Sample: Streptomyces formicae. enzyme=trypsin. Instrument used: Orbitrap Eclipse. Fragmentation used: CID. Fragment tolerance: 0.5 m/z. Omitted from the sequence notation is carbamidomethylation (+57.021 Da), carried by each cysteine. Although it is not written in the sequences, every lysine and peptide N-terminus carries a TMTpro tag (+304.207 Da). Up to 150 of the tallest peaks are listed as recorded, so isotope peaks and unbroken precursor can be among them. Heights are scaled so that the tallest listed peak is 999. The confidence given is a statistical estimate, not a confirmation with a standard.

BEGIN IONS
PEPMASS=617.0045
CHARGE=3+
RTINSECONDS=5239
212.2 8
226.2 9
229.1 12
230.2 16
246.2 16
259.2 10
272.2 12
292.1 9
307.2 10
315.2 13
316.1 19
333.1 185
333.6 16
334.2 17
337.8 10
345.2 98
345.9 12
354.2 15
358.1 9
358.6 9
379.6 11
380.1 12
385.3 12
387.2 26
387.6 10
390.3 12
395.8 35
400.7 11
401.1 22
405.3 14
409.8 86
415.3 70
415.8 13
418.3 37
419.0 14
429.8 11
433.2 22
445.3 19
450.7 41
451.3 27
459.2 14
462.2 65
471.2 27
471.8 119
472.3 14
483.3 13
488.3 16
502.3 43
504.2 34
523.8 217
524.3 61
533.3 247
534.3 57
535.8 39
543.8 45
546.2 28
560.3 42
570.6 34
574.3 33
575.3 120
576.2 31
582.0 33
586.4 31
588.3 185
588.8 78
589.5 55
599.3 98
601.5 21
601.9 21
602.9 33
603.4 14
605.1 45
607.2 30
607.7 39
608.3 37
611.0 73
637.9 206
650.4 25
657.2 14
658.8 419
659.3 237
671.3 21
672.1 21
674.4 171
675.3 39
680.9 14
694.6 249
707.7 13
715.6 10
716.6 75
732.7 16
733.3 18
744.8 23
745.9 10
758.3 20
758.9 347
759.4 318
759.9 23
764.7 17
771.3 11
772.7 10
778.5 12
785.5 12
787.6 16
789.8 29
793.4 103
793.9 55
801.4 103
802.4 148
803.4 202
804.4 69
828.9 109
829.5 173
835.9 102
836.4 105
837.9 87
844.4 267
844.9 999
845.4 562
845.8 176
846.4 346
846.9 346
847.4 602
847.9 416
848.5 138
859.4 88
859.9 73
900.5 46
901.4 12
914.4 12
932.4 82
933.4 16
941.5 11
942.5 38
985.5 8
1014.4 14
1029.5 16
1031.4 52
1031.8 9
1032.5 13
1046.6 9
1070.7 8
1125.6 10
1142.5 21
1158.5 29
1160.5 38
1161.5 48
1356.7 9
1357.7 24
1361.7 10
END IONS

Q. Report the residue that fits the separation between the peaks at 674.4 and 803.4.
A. The match is glutamate (E): gap 129.0, residue mass 129.0.

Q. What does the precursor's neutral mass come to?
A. 1847.992 Da [(m/z − 1.00728) × 3].

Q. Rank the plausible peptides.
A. IDREVEEVLESAR (99%)

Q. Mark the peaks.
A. y11++ at 658.8; b10++ at 758.9; b9++ at 694.6; b2 at 533.3; b6++ at 523.8; b8++ at 637.9; y7 at 803.4; b7++ at 588.3; y3 at 333.1; y6 at 674.4; b11++ at 802.4; y5 at 575.3; b12-H2O++ at 828.9; b11-H2O++ at 793.4; b4-NH3 at 801.4; b3++ at 345.2; b12++ at 837.9; b4++ at 409.8; y8 at 932.4; y12++ at 716.6; y7 isotope at 804.4; y4 at 462.2; b2 isotope at 534.3; y9 at 1031.4; b5-NH3 at 900.5; y6 isotope at 675.3; y10 at 1160.5; b1 at 418.3; y5 isotope at 576.2; y8 isotope at 933.4; b5-NH3 isotope at 901.4